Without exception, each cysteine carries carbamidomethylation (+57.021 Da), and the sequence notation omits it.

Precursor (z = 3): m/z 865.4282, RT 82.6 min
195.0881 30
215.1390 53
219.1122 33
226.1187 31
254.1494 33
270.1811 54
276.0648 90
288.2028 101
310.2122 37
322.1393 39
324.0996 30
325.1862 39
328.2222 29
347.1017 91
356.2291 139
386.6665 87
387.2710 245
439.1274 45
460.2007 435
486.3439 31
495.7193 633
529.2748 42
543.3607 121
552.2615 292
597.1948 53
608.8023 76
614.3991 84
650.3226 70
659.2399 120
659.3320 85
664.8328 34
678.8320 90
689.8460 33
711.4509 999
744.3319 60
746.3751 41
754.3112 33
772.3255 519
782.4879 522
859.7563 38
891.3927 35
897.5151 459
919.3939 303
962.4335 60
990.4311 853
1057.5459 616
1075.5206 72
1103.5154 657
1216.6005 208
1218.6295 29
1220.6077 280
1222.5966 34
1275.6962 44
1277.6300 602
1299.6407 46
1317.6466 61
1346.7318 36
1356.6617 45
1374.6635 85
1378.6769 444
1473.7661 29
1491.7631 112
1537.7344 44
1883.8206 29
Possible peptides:
- HGGEDYIFALLTGYCDAPAGVVLR | 0.99
Modified residues: only the fixed ones; Calculated mass: 2593.2635 Da; Matched intensity: 96%; From protein: Cytochrome c1, heme protein, mitochondrial (PSYICH_LOCUS10182, A0A9P0D3K0); Protein's organism: Psylliodes chrysocephalus; Measured neutral mass: 2593.263 Da
Fragment matches: 195.09: b2, 215.14: internal LT, 219.11: internal FA, 226.12: internal PAG, 276.06: internal CD, 288.20: y2, 310.21: internal LLT-H2O, 322.14: internal TGY, 324.10: internal YC, 325.19: internal PAGV, 328.22: internal LLT, 347.10: internal CDA, 356.23: y7^2, 386.67: b7^2, 387.27: y3, 439.13: internal YCD, 460.20: b8^2, 486.34: y4, 495.72: b9^2, 529.27: y10^2, 543.36: y5, 552.26: b10^2, 608.80: b11^2, 614.40: y6, 650.32: b12-H2O^2, 659.24: b6, 659.33: b12^2, 678.83: b13-H2O^2, 689.85: y13^2, 711.45: y7, 744.33: a7, 754.31: b7-H2O, 772.33: b7, 782.49: y8, 859.76: parent-NH3^3, 897.52: y9, 919.39: b8, 962.43: a9, 990.43: b9, 1057.55: y10, 1075.52: a10, 1103.52: b10, 1216.60: b11, 1220.61: y11, 1277.63: y12, 1299.64: b12-H2O, 1317.65: b12, 1356.66: b13-H2O, 1374.66: b13, 1378.68: y13, 1491.76: y14, 1537.73: b14, 1883.82: b17

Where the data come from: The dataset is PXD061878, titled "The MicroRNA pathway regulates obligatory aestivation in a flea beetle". organism=Psylliodes chrysocephalus. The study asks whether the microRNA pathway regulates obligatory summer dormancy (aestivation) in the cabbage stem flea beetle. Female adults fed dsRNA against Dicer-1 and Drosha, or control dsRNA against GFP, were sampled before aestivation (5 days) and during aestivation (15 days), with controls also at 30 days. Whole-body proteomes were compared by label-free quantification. The sample: material: whole body, adult females (pool of 4). Protease for the digest: trypsin. Instrument = Q Exactive; fragmentation = HCD.